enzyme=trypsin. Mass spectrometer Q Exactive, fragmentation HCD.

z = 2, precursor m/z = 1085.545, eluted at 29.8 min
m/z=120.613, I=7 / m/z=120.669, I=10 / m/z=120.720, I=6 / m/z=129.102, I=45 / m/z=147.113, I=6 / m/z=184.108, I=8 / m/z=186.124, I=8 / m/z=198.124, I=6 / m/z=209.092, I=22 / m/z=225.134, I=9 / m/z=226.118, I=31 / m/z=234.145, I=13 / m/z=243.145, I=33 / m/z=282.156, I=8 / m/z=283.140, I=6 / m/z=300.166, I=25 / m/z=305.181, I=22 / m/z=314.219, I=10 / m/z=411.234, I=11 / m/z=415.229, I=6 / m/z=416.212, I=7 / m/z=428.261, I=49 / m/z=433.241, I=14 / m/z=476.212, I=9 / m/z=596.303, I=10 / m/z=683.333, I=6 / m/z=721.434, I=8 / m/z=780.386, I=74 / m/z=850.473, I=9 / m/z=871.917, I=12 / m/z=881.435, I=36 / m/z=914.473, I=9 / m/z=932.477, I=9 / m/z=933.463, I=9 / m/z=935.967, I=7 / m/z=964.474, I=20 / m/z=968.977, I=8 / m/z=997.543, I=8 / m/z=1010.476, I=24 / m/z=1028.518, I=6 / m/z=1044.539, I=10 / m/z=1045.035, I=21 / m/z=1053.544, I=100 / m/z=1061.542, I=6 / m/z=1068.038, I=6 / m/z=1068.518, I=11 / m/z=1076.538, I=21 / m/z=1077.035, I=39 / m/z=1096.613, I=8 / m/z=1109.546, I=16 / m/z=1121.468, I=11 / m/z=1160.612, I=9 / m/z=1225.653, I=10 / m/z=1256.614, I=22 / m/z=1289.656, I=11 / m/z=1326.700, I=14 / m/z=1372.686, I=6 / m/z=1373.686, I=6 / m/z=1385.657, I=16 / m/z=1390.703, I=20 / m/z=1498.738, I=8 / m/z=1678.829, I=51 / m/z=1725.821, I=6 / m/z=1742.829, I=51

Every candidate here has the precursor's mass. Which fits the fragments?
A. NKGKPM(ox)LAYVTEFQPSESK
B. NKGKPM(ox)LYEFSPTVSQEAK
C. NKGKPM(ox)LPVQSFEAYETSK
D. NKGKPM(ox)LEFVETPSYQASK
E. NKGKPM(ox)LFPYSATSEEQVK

D, that is, NKGKPM(ox)LEFVETPSYQASK. The number of matched b and y ions is 13 for A, 11 for B, 13 for C, 28 for D and 11 for E.

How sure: 99%
Peak annotations: y(1) = 147.113, y(2) = 234.145, y(3) = 305.181, y(4) = 433.241, y(5) = 596.303, y(6) = 683.333, y(7) = 780.386, y(8) = 881.435, y(9) = 1010.476, y(10) = 1109.546, y(11) = 1256.614, y(12) = 1385.657, y(13) = 1498.738, y(15) = 1742.829, y(15)(2+) = 871.917, y(16)(2+) = 935.967, y(17)(2+) = 964.474, y(18)(2+) = 1028.518, b(2) = 243.145, b(3) = 300.166, b(4) = 428.261, b(8) = 914.473, b(9) = 1061.542, b(10) = 1160.612, b(11) = 1289.656, b(12) = 1390.703, b(16)(2+) = 933.463, b(17)(2+) = 968.977, y(1)-18 = 129.102, y(4)-18 = 415.229, y(4)-17 = 416.212, y(15)-64 = 1678.829, y(17)-64(2+) = 932.477, b(2)-18 = 225.134, b(2)-17 = 226.118, b(3)-18 = 282.156, b(3)-17 = 283.140, b(4)-17 = 411.234, b(7)-64 = 721.434, b(8)-64 = 850.473, b(9)-64 = 997.543, b(10)-64 = 1096.613, b(11)-64 = 1225.653, b(12)-64 = 1326.700, b(12)-18 = 1372.686, b(12)-17 = 1373.686, prec-64(2+) = 1053.544, prec-18(2+) = 1076.538, prec-17(2+) = 1077.035, int. KG = 186.124, int. KGK = 314.219, int. PSYQ = 476.212